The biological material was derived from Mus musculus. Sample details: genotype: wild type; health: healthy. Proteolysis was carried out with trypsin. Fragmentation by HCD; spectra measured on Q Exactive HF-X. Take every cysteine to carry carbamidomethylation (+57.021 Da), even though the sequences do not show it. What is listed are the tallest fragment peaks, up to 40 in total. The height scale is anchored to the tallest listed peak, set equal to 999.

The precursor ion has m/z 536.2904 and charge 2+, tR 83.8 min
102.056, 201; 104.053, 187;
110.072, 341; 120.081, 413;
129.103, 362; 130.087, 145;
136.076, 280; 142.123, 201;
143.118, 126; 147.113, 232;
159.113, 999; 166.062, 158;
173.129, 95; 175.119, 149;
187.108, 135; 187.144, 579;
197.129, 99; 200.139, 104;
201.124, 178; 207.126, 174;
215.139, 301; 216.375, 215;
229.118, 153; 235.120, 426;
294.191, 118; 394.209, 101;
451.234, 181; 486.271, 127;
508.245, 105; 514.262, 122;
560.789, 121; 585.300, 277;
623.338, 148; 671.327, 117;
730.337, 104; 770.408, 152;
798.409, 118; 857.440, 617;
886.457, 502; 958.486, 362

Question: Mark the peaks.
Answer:
147.113  y1 +K
623.338  y5
770.408  y6 +F
857.440  y7 +S
958.486  y8 +T
215.139  b2 +IT
129.103  y1-H2O
130.087  y1-NH3
197.129  b2-H2O
187.144  a2
102.056  immonium E
120.081  immonium F

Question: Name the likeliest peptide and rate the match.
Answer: ITSFSEFIK
Estimated confidence: firm
Also possible: none close
Probable second peptide in the scan: ERVEAVNMAEGIIHDTETK, 4+, precursor 536.27. Ions: b4 514.262, b5 585.300, y6 730.337, b7 798.409